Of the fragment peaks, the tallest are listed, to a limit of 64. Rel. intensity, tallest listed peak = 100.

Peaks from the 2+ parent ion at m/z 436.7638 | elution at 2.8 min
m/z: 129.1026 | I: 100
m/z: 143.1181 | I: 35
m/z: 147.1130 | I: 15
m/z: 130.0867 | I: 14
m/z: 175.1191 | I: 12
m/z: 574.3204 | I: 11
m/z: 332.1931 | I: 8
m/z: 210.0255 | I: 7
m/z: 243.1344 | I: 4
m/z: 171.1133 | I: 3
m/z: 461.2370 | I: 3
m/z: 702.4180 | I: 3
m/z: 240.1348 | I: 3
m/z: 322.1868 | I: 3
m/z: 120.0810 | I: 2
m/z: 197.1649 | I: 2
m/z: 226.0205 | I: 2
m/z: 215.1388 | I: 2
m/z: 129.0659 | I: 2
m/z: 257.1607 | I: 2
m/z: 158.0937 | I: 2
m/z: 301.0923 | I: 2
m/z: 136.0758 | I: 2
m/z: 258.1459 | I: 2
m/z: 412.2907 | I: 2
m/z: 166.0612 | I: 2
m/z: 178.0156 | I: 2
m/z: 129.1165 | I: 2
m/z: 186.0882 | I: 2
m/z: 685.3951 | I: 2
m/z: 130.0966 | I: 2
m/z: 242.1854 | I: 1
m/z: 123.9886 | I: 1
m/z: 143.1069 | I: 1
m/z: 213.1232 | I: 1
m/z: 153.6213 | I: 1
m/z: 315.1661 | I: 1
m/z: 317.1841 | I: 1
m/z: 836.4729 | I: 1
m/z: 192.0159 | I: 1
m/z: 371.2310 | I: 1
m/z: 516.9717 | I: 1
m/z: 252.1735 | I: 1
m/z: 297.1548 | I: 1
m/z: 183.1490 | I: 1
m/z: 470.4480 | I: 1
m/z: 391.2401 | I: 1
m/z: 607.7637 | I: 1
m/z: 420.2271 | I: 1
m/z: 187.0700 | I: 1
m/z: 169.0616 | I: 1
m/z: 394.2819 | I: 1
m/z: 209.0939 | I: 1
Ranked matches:
* GLKLEGQK	firm
Mods: none | Elemental formula: C38H69N11O12 | Error: +0.4 ppm | Bond coverage: 5 of 7
Annotated peaks: y1 (147.11); y3 (332.19); y4 (461.24); y5 (574.32); y6 (702.42); b2 (171.11); b4 (412.29); y1-H2O (129.10); y1-NH3 (130.09); y2-H2O (257.16); y2-NH3 (258.15); y3-NH3 (315.17); y6-NH3 (685.40); b4-H2O (394.28); a2 (143.12); int(KLE) (371.23)

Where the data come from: Organisms in this study: Aeromonas bestiarum and Aeromonas rivuli. Sample details: strain: DSM 13956; material: culture supernatant (secretome); medium: M9 minimal medium with amorphous chitin 0.5 g/L. The sample was digested using trypsin. Instrument: Q Exactive HF; fragmentation: HCD.